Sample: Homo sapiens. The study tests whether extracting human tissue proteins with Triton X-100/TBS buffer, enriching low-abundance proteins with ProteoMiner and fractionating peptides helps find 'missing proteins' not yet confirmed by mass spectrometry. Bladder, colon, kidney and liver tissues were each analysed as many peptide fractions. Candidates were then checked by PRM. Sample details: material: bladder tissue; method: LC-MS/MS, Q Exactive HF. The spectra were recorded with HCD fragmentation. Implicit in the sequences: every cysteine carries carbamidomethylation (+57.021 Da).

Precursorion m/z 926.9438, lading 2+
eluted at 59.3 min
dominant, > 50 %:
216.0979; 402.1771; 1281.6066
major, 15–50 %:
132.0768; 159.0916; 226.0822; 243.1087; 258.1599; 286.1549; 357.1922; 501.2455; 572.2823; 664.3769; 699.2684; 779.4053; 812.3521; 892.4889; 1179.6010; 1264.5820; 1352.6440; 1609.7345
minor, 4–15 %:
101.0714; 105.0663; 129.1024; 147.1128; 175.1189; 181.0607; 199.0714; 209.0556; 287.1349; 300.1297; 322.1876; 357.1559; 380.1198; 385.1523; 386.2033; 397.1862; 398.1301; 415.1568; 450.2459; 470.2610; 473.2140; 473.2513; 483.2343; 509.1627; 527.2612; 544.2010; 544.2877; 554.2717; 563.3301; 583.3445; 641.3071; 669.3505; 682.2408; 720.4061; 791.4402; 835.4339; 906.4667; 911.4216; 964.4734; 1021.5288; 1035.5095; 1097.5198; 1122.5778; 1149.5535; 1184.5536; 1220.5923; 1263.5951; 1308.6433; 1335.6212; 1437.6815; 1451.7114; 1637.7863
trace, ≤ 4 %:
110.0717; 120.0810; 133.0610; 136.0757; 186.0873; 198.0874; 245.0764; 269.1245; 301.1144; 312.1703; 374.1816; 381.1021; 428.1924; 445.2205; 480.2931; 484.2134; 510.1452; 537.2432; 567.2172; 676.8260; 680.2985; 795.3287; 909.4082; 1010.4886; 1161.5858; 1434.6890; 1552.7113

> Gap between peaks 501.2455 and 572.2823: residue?
A residue mass of 71.0371, that of alanine (A), matches the observed gap of 71.0368.

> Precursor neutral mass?
The m/z less the proton mass (1.00728), all multiplied by 2, is 1851.873 Da.

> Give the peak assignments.
101.0714 [Q immonium]; 110.0717 [H immonium]; 133.0610 [y1]; 159.0916 [W immonium]; 186.0873 [GQ internal]; 198.0874 [b2-H2O]; 199.0714 [b2-NH3]; 216.0979 [b2]; 243.1087 [y2-H2O]; 245.0764 [DE internal]; 258.1599 [WV-CO internal]; 286.1549 [WV internal]; 300.1297 [y3-H2O]; 301.1144 [y3-NH3]; 357.1922 [WVA internal]; 374.1816 [a3]; 385.1523 [b3-NH3]; 402.1771 [b3]; 470.2610 [PSSVV internal]; 473.2513 [a4]; 483.2343 [b4-H2O]; 501.2455 [b4]; 544.2010 [y5-H2O]; 544.2877 [a5]; 554.2717 [b5-H2O]; 572.2823 [b5]; 583.3445 [PSSVVL internal]; 641.3071 [y12++]; 676.8260 [y13++]; 682.2408 [y6-NH3]; 699.2684 [y6]; 795.3287 [y7-NH3]; 812.3521 [y7]; 911.4216 [y8]; 1010.4886 [y9]; 1097.5198 [y10]; 1184.5536 [y11]; 1263.5951 [y12-H2O]; 1264.5820 [y12-NH3]; 1281.6066 [y12]; 1335.6212 [y13-NH3]; 1352.6440 [y13]; 1434.6890 [y14-NH3]; 1451.7114 [y14]; 1637.7863 [y15]

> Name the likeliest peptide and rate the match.
SQWVAPSSVVLHDEGQN
Posterior probability: 0.98
Not ruled out: nothing close

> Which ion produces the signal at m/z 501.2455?
That peak, m/z 501.2455, is b4: the first 4 residues (SQWV), charge 1+.

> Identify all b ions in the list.
b2, b3, b4 and b5.

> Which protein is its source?
Exosome complex exonuclease RRP44 (DIS3, Q9Y2L1), residues 300 to 316.

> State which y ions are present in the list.
y1, y6, y7, y8, y9, y10, y11, y12, y13, y14 and y15.